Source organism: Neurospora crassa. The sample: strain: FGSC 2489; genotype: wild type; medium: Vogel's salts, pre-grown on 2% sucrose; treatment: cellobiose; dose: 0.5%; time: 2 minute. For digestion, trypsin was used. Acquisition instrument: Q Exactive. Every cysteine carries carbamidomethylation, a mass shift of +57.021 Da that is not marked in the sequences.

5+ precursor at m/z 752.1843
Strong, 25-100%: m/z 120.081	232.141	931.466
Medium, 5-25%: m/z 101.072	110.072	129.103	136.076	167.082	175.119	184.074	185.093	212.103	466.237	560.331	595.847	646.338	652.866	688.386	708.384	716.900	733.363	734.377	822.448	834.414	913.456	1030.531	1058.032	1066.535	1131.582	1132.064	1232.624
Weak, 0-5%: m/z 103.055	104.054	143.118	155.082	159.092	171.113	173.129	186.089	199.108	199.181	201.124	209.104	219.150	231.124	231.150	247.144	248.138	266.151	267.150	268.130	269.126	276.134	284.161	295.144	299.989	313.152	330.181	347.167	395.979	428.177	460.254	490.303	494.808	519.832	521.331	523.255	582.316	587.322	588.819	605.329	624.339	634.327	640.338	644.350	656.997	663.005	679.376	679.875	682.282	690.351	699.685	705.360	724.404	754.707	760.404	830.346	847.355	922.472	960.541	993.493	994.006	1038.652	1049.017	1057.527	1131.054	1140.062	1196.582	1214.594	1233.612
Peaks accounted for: 101.07 (Imm-Q), 104.05 (Imm-M), 110.07 (Imm-H), 120.08 (Imm-F), 143.12 (int(GL-CO)), 155.08 (int(PG)), 159.09 (Imm-W), 171.11 (int(GL)), 173.13 (int(LS-CO)), 175.12 (y1), 186.09 (int(AN)), 199.11 (int(PT)), 201.12 (int(LS)), 212.10 (int(PN)), 219.15 (int(FV-CO)), 232.14 (y2), 247.14 (int(FV)), 248.14 (int(QF-CO)), 267.15 (int(FF-CO)), 269.13 (int(GPN)), 276.13 (int(QF)), 295.14 (int(FF)), 313.15 (int(PNT)), 347.17 (y3), 428.18 (int(PNTN(deam))), 460.25 (y4), 466.24 (y8²⁺), 494.81 (b9²⁺), 521.33 (b4), 560.33 (b10²⁺), 582.32 (b17³⁺), 595.85 (b11²⁺), 644.35 (b12-NH3²⁺), 646.34 (y5), 652.87 (b12²⁺), 679.38 (b13-H2O²⁺), 679.88 (b13-NH3²⁺), 688.39 (b13²⁺), 708.38 (b14-NH3²⁺), 716.90 (b14²⁺), 733.36 (y6), 822.45 (b16²⁺), 834.41 (y7), 913.46 (y8-H2O), 931.47 (y8), 993.49 (b20-H2O²⁺), 994.01 (b20-NH3²⁺), 1030.53 (y9), 1049.02 (y19-NH3²⁺), 1057.53 (y19²⁺), 1058.03 (b21-NH3²⁺), 1066.54 (b21²⁺), 1131.05 (b22-H2O²⁺), 1131.58 (y10), 1140.06 (b22²⁺), 1232.62 (y11)
Peptide: KHVRPGLLSMANAGPNTN(deam)GSQFFVTTVPTSWLDGR
Est. probability: 85%
Competing matches: KHVRPGLLSMANAGPNTNGSQ(deam)FFVTTVPTSWLDGR [10%]
Localization is not certain.
Modifications: deamidation on N18
Chemical formula: C166H258N48O50S
Theoretical neutral mass: 3755.8842 Da
Precursor mass error: +0.2 ppm
Share of listed intensity explained: 76%
Bonds covered: 22 of 34
Protein match: Peptidyl-prolyl cis-trans isomerase, mitochondrial (csr-1, P10255)
Position in protein: 146-180
Organism: Neurospora crassa
Measured neutral mass: 3755.885 Da